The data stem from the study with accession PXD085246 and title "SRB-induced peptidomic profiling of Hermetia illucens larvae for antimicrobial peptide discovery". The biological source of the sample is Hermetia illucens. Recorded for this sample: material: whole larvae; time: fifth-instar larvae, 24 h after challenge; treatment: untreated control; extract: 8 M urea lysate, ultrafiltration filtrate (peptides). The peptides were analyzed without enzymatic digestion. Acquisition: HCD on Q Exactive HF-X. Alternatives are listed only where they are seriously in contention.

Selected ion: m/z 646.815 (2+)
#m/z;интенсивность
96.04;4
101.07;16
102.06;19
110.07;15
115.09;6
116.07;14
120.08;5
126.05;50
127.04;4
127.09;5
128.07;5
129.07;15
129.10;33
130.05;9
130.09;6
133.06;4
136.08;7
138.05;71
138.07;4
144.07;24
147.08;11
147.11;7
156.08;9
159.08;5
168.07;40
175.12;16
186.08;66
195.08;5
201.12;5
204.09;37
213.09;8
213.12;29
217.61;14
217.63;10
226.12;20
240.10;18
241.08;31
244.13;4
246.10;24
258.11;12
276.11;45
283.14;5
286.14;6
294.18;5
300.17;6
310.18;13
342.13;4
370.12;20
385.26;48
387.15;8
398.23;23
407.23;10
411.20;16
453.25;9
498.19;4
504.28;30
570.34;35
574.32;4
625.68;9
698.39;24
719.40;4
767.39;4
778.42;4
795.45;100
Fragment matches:
101.07 Q immonium
102.06 E immonium
175.12 y1
213.09 a2
241.08 b2
283.14 internal PQG
342.13 a3
370.12 b3
385.26 y3
387.15 internal EEQ
398.23 y7++
411.20 internal QPQG
498.19 b4
570.34 y5
698.39 y6
778.42 y7-NH3
795.45 y7
Sequence: [Gln->pyro-Glu]-QEEQPQGQPIR
Match probability: 0.99
PTMs: cyclisation to pyroglutamate on the N-terminus | Molecular formula: C54H85N17O20 | Intensity explained: 34% | Cleavages seen: 7 of 10 | Order not shown by the fragments: Q1-E2, G7-Q8, P9-I10